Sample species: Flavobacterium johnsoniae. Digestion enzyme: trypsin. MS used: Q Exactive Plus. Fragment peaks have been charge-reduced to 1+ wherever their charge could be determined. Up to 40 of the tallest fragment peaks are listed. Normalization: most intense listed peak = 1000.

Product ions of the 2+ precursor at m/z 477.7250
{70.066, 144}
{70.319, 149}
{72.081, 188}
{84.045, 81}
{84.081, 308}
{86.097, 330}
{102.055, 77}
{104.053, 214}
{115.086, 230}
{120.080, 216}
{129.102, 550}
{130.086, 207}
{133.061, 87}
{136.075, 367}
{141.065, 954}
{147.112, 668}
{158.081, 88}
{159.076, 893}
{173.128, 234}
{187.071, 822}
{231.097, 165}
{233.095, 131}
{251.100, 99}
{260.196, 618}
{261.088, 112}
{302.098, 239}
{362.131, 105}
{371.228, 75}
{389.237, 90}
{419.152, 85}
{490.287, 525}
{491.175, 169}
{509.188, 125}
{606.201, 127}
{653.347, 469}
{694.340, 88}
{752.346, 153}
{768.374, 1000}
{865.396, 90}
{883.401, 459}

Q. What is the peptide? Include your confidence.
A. ADDYTEIK
Confidence in the match: 0.99

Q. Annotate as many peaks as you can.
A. 768.374 = y(6); 159.076 = a(2); 187.071 = b(2); 147.112 = y(1); 260.196 = y(2); 129.102 = y(1)-H2O; 490.287 = y(4); 653.347 = y(5); 883.401 = y(7); 136.075 = immonium Y; 86.097 = immonium L/I; 84.081 = immonium K-NH3; 302.098 = b(3); 130.086 = y(1)-NH3; 231.097 = TE internal; 509.188 = DYTE internal; 389.237 = y(3); 865.396 = y(7)-H2O; 84.045 = immonium E-H2O; 102.055 = immonium E; 371.228 = y(3)-H2O

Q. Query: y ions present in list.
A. y1, y2, y3, y4, y5, y6 and y7.

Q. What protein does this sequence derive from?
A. DUF2874 domain containing protein (SAMN05444388_111142, A0A1M6NUZ8), residues 35 to 42.

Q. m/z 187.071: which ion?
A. Peak m/z 187.071 -> b(2): the first 2 residues (AD), charge 1+.